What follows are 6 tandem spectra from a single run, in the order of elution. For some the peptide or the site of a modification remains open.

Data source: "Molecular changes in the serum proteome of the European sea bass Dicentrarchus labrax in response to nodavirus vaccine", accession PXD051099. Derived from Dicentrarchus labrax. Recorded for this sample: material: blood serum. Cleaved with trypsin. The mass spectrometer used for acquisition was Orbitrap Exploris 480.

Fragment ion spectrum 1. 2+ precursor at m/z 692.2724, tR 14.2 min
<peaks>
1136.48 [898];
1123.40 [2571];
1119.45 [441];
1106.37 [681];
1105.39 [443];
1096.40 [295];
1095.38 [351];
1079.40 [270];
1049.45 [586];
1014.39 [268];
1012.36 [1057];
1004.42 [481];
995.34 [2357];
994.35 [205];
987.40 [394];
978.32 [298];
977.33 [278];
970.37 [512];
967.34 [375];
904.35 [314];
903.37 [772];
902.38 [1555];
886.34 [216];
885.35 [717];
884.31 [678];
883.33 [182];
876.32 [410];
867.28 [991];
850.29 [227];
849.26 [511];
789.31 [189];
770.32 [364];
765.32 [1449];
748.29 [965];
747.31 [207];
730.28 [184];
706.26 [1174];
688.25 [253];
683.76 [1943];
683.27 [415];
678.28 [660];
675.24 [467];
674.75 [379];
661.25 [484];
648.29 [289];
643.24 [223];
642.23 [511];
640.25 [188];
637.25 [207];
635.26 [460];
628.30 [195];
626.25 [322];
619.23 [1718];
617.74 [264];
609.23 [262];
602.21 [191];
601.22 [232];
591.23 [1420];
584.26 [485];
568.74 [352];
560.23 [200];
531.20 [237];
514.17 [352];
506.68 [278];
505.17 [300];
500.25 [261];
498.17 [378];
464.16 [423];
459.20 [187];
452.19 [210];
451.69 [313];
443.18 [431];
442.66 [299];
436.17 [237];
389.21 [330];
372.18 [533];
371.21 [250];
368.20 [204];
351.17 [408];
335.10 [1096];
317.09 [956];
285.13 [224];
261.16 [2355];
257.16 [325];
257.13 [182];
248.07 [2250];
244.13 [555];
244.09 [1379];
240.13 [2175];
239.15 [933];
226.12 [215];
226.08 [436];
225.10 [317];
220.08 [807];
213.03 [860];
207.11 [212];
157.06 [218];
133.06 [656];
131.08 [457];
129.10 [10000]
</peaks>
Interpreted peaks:
y1 +N: 133.06
y2 +K: 261.16
y3 +Q: 389.21
y6 +SC[+57.0215]Q[+0.9840]: 765.32
y7 +H: 902.38
y7^2: 451.69
y8 +F: 1049.45
y9 +S: 1136.48
y9^2: 568.74
b2 +SC[+57.0215]: 248.07
b3 +S: 335.10
b5 +FH: 619.23
b6 +S: 706.26
b8 +C[+57.0215]Q[+0.9840]: 995.34
b8^2: 498.17
b9 +Q: 1123.40
b10^2 +K: 626.25
y2-NH3: 244.13
y3-H2O: 371.21
y3-NH3: 372.18
y4-H2O: 500.25
y6-H2O: 747.31
y6-NH3: 748.29
y7-NH3: 885.35
y7-NH3^2: 443.18
y9-NH3: 1119.45
y9-NH3^2: 560.23
y10-NH3^2: 640.25
b3-H2O: 317.09
b4-H2O: 464.16
b5-H2O: 601.22
b6-H2O: 688.25
b8-H2O: 977.33
b9-H2O: 1105.39
b9-NH3: 1106.37
b10-NH3^2: 617.74
a2: 220.08
a5: 591.23
a8: 967.34
parent-H2O^2: 683.27
parent-NH3^2: 683.76
int(HS): 225.10
int(QK): 257.16
int(FH): 285.13
int(SFHS): 459.20
int(SC[+57.0215]Q[+0.9840]Q): 505.17
int(HSC[+57.0215]Q[+0.9840]): 514.17
Suggested sequence: SC[+57.0215]SFHSC[+57.0215]Q[+0.9840]QKN - 0.99

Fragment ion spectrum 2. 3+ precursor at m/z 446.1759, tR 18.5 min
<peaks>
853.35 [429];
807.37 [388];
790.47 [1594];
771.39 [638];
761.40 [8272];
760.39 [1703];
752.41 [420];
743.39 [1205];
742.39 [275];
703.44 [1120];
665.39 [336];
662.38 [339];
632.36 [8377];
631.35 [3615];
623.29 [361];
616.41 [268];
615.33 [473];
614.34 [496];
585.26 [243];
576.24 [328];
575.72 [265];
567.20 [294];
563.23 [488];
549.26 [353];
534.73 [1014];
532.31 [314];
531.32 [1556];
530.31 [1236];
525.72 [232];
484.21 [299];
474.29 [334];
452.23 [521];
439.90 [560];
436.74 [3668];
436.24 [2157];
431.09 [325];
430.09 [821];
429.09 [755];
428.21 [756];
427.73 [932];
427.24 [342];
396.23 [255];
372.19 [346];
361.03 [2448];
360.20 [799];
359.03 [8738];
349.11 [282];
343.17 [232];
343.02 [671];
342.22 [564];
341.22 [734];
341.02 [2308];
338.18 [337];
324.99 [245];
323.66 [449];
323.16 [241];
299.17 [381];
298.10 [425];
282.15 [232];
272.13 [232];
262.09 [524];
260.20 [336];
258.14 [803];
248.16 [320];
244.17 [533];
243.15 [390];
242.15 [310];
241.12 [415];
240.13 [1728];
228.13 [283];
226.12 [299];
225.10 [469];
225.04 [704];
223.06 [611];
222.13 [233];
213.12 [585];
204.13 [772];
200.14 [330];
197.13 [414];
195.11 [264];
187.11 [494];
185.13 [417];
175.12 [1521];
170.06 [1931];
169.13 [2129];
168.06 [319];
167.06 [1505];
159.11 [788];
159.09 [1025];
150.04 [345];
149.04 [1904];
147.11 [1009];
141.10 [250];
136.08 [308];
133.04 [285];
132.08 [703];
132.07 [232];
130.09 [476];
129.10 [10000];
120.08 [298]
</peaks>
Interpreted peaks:
y1 +R: 175.12
y2 +Y: 338.18
y3 +N: 452.23
y5 +GN: 623.29
y7 +DN[+0.9840]: 853.35
y9^2 +C[+57.0215]H: 575.72
y9-NH3^2: 567.20
b5-NH3^2: 349.11
imm C(cam): 133.04
imm Y: 136.08
imm W: 159.09
Suggested sequence: WC[+57.0215]HDN[+0.9840]GNNYR - 0.70

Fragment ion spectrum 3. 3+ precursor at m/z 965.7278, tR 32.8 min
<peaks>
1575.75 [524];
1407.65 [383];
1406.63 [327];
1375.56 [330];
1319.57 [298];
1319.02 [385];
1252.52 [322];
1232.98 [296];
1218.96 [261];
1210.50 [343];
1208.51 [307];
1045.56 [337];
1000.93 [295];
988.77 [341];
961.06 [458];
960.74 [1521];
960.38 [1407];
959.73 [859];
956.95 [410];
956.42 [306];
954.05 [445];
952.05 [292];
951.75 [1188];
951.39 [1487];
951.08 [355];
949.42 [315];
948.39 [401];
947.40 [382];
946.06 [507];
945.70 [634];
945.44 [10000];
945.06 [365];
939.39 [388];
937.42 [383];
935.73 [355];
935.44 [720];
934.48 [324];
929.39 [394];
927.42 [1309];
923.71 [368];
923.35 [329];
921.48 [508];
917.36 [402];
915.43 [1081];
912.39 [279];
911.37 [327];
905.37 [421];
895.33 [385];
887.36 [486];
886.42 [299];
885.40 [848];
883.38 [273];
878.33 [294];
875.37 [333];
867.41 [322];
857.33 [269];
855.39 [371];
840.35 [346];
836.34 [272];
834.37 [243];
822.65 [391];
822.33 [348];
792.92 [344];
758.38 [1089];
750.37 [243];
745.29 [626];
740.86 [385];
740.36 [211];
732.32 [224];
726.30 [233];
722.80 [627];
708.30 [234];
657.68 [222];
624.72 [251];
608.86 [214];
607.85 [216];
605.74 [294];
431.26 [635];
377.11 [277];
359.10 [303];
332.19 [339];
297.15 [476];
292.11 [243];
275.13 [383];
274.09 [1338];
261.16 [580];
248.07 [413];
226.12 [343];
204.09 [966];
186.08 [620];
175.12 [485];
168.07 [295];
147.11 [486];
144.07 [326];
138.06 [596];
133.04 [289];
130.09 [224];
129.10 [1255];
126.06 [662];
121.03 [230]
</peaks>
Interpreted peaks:
y1 +K: 147.11
y2 +N: 261.16
y3 +A: 332.19
y4 +V: 431.26
y7 +C[+57.0215]QD: 834.37
y8 +D: 949.42
y11 +TGT: 1208.51
y13 +PT: 1406.63
y18^2: 1000.93
y23^3: 883.38
y24^3 +S: 912.39
b2 +C[+57.0215]S: 248.07
b3 +E: 377.11
b7: 895.33
b10^2 +SVE[+37.9469]: 624.72
b12^2 +IQ: 745.29
b21^2: 1232.98
y1-H2O: 129.10
y1-NH3: 130.09
y17-H2O^2: 948.39
b3-H2O: 359.10
a1: 133.04
parent-H2O^3: 959.73
Suggested sequence: C[+57.0215]SETC[+57.0215]KESVEIQPTTGTDC[+57.0215]QDVANK, carrying a calcium ion in place of two protons (+37.947 Da) at an undetermined site - 0.40

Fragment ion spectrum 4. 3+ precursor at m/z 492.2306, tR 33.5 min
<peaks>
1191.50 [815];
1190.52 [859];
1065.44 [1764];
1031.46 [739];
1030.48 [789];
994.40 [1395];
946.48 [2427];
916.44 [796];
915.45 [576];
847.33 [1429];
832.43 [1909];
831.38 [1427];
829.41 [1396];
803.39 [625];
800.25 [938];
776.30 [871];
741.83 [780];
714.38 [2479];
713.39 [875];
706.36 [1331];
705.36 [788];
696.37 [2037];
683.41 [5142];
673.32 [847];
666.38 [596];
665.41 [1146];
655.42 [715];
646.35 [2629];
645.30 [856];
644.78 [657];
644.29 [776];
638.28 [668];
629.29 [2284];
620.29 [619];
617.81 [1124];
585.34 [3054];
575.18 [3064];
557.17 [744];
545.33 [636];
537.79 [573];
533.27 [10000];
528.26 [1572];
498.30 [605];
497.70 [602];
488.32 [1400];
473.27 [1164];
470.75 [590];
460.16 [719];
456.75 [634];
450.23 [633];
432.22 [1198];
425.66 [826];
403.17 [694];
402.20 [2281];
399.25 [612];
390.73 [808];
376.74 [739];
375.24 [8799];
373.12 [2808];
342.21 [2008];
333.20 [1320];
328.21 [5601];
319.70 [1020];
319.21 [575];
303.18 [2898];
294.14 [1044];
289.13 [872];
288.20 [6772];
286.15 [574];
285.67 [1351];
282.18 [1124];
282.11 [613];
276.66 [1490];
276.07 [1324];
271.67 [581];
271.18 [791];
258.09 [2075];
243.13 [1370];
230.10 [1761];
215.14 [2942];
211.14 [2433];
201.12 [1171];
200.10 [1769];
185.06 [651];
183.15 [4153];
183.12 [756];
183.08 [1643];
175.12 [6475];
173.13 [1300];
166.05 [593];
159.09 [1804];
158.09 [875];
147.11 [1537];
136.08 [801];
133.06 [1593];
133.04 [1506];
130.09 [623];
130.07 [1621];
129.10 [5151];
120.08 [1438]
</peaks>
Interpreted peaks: none
Suggested sequence: unassigned

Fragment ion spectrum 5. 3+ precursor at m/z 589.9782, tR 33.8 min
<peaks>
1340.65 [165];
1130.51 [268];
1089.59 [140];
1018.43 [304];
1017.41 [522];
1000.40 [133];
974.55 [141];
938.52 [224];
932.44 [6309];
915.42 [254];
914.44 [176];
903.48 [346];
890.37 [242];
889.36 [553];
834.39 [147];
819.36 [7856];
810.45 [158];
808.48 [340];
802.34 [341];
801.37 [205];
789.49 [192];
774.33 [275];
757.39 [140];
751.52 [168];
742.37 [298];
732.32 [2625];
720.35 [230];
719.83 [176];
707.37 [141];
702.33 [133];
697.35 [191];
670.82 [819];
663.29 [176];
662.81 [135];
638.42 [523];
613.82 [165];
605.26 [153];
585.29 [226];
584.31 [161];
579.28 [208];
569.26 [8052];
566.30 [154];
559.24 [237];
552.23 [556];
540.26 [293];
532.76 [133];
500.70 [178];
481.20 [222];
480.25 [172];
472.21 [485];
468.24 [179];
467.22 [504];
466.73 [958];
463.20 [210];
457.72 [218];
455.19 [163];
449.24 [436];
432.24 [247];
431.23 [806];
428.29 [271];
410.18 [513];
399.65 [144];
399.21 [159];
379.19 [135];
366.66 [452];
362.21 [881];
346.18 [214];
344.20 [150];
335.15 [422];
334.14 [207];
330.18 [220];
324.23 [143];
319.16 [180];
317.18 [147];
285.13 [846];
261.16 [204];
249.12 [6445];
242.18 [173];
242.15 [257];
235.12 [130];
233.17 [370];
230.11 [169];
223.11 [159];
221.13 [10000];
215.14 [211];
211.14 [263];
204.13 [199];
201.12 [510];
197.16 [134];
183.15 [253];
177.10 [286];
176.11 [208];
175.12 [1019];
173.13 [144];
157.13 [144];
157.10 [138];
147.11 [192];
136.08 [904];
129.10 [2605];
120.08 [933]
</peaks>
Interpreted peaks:
y1 +R: 175.12
y3 +SH: 399.21
y4 +C[+57.0215]: 559.24
y6 +SQ: 774.33
y7 +N[+0.9840]: 889.36
y8 +Q: 1017.41
y9 +I: 1130.51
y11 +PI: 1340.65
y11^2: 670.82
y12^2 +V: 720.35
b2 +KL: 242.18
b4 +SV: 428.29
b6 +PI: 638.42
b7 +I: 751.52
y5-H2O^2: 335.15
y8-NH3: 1000.40
y8-NH3^2: 500.70
parent-NH3^3: 584.31
Suggested sequence: KLSVPIIQN[+0.9840]SQC[+57.0215]SHR - 0.80

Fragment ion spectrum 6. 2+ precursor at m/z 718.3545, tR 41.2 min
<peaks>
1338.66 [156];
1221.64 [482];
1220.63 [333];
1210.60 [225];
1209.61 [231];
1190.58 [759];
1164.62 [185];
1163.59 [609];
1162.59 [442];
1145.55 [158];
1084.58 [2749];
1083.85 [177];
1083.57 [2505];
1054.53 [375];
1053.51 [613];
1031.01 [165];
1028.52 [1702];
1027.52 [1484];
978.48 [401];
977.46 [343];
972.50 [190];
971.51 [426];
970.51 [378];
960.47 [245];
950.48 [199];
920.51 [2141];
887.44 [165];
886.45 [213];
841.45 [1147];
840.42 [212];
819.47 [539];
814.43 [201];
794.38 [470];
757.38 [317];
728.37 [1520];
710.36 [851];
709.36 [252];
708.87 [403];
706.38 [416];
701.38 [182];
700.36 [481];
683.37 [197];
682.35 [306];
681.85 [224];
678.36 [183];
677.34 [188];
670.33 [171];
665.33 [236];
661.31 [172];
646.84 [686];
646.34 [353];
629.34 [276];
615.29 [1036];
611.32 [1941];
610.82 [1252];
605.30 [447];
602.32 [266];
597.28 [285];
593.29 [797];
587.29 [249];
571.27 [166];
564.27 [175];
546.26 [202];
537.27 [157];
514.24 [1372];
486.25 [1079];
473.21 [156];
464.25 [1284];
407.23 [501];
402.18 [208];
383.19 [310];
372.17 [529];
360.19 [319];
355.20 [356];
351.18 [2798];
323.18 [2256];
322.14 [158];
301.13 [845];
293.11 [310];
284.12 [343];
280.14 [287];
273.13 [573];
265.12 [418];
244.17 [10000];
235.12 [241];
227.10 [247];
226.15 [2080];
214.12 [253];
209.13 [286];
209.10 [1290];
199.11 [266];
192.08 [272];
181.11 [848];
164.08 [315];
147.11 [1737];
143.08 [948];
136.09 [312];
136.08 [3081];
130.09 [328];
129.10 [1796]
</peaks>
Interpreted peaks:
y5: 537.27
y6 +Q: 665.33
y7 +E: 794.38
y9 +MK: 1053.51
y11 +GV: 1209.61
y11^2: 605.30
y12 +E: 1338.66
b2 +PE: 227.10
b3 +G: 284.12
b4 +V: 383.19
b5 +M: 514.24
y12-NH3^2: 661.31
a2: 199.11
a4: 355.20
Suggested sequence: PEGVMKEQFTGGR - 0.75